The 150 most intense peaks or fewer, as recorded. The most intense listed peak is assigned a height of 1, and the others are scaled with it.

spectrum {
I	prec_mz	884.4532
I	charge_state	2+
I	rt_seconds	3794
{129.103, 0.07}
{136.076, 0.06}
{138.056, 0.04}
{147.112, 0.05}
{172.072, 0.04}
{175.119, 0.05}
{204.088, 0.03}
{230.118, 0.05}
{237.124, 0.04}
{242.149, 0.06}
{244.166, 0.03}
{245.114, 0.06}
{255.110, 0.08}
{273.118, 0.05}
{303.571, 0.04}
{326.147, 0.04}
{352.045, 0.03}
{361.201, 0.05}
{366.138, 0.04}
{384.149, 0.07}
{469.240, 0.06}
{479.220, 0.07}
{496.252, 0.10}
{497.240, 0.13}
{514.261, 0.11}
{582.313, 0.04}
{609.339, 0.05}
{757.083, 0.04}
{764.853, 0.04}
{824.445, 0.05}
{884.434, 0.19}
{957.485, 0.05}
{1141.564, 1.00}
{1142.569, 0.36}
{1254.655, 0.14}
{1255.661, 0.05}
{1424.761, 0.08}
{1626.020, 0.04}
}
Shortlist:
- NGTAGLIPSPELQEWR [0.99]
Mods: none | Calculated monoisotopic mass: 1766.8951 Da | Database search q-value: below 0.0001
Fragment assignments:
1141.564: y9
1142.569: y9 isotope
1254.655: y10
497.240: b6-NH3
514.261: b6
496.252: b6-H2O
255.110: b3-H2O
1424.761: y12
384.149: b5-NH3
242.149: int(LQ)
609.339: b7-H2O
175.119: y1
273.118: b3
1255.661: y10 isotope
957.485: y7
361.201: y2
172.072: b2
326.147: b4-H2O

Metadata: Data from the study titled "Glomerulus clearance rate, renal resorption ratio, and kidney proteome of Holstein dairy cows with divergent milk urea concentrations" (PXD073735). The material is from Bos taurus. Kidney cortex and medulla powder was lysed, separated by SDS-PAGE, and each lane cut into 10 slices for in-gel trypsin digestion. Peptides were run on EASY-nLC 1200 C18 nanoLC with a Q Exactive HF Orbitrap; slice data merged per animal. Recorded for this sample: strain: German Holstein; material: kidney cortex and medulla; medium: total mixed ration, 15% crude protein. Digestion was done with trypsin. Acquired on Q Exactive HF.